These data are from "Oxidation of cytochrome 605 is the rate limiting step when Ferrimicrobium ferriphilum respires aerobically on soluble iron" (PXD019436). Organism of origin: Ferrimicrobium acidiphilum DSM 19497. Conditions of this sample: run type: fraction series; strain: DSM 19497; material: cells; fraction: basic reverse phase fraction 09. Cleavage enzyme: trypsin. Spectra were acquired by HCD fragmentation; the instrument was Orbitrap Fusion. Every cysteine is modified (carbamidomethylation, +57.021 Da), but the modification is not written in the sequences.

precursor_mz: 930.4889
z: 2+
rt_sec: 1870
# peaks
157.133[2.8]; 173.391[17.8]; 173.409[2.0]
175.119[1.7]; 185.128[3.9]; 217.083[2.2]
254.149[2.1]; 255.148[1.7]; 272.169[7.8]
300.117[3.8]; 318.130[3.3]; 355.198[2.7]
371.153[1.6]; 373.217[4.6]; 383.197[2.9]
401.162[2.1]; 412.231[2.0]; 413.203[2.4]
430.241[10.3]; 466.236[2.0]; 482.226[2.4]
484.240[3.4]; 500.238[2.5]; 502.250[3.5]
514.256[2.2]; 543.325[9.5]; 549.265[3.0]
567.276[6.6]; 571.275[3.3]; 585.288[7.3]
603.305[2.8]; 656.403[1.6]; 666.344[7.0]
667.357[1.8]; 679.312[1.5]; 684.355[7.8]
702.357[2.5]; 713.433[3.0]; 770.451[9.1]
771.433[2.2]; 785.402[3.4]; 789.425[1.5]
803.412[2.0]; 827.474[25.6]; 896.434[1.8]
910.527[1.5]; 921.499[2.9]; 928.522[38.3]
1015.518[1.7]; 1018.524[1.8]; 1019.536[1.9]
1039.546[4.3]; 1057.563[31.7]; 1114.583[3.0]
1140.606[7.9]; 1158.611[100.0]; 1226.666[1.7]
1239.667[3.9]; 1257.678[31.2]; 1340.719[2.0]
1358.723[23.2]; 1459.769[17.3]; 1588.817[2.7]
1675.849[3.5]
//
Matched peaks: {"175.119": "y1 +R", "272.169": "y2 +P", "373.217": "y3 +T", "430.241": "y4 +G", "543.325": "y5 +L", "656.403": "y6 +I", "713.433": "y7 +G", "770.451": "y8 +G", "827.474": "y9 +G", "928.522": "y10 +T", "1057.563": "y11 +E", "1158.611": "y12 +T", "1257.678": "y13 +V", "1358.723": "y14 +T", "1459.769": "y15 +T", "1675.849": "y17 +SE", "185.128": "b2 +AL", "502.250": "b5 +SET", "603.305": "b6 +T", "803.412": "b8 +VT", "1588.817": "b17", "255.148": "y2-NH3", "412.231": "y4-H2O", "1039.546": "y11-H2O", "1140.606": "y12-H2O", "1239.667": "y13-H2O", "1340.719": "y14-H2O", "254.149": "b3-H2O", "383.197": "b4-H2O", "484.240": "b5-H2O", "585.288": "b6-H2O", "684.355": "b7-H2O", "785.402": "b8-H2O", "157.133": "a2", "217.083": "int. SE", "300.117": "int. SET-H2O", "318.130": "int. SET"}
Sequence: ALSETTVTETGGGILGTPR
Certainty: 99%
Mods: none
Calculated monoisotopic mass: 1858.9636 Da
Precursor mass error: -0.2 ppm
Intensity explained: 82%
Backbone bonds with an ion: 16 of 18
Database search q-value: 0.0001
Neutral mass: 1858.963 Da
Order not fixed by the main ion series: A1-L2, S3-E4